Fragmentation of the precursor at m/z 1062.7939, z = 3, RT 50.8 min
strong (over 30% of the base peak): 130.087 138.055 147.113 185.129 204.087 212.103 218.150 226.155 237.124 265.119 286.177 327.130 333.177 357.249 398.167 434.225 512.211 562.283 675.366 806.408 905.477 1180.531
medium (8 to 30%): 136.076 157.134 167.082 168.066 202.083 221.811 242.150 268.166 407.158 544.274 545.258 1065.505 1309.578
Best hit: ALTYENWGSGEPNDANSAEDC(cam)VMLQTDAK
Chance of being right: 90%
Modified residues: carbamidomethylation on C21; Elemental formula: C132H200N36O52S2; Mass error: +1.4 ppm; Cleavages seen: 13 of 28; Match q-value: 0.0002; Order taken from the database: A1-L2, Y4-A18
Ion assignments: 218.150 = y2 | 327.130 = int(PND) | 434.225 = y4 | 806.408 = y7 | 562.283 = y5 | 675.366 = y6 | 147.113 = y1 | 398.167 = int(GEPN) | 212.103 = int(PN) | 905.477 = y8 | 185.129 = b2 | 1180.531 = y10 | 237.124 = int(TY-CO) | 265.119 = int(TY) | 130.087 = y1-NH3 | 333.177 = y3 | 512.211 = int(PNDAN) | 286.177 = b3 | 545.258 = y5-NH3 | 268.166 = b3-H2O | 1065.505 = y9 | 1309.578 = y11 | 544.274 = y5-H2O | 136.076 = imm Y | 242.150 = int(LQ) | 407.158 = int(YEN) | 157.134 = a2 | 202.083 = int(NS)

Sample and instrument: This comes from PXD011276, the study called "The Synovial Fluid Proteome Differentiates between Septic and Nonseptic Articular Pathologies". Organism: Equus caballus. Synovial fluid treated with hyaluronidase, low-abundance proteins enriched with ProteoMiner beads, on-bead trypsin digestion with RapiGest; nano-LC C18 2 h gradient, Q Exactive HF positive DDA top12 HCD; Progenesis QI label-free quantification. The sample: material: synovial fluid; health: osteochondrosis; extract: ProteoMiner low-abundance protein enrichment, on-bead tryptic digest. enzyme=trypsin.